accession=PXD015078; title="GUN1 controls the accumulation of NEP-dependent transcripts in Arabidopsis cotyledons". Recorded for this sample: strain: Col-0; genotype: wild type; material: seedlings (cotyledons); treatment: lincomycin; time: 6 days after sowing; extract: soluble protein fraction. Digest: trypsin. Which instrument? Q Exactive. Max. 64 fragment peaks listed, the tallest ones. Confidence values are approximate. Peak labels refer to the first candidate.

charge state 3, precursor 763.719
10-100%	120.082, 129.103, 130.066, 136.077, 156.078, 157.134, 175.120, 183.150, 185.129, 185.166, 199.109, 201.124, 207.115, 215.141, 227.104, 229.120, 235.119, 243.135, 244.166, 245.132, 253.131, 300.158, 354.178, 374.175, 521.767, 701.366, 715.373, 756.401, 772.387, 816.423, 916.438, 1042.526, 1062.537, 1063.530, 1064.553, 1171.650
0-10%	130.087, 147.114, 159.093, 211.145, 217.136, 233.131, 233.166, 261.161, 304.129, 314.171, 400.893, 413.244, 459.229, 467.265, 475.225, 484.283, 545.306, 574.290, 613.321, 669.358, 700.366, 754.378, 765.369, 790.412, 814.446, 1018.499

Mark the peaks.
ion	m/z
y1 +H	156.08
y2 +P	253.13
y3 +T	354.18
y4 +I	467.27
y6 +TT	669.36
y7 +F	816.42
y9 +PE	1042.53
y9²⁺	521.77
b2 +AI	185.13
b3 +D	300.16
b4 +L	413.24
b5 +A	484.28
b6 +E	613.32
b7 +S	700.37
y2-H2O	235.12
b9-H2O	916.44
a2	157.13
int TP	199.11
int ID-CO	201.12
int TI	215.14
int PE	227.10
int ID	229.12
int FL-CO	233.17
int LE	243.14
int FL	261.16
int LAE	314.17
int PEF	374.18
int PEFT	475.23
F immonium	120.08

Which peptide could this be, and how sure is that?
AIDLAESSFLEAPEFTTITPH [firm]

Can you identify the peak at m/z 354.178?
The peak at m/z 354.178 is assigned to y3, which represents the last 3 residues (TPH), charge 1+.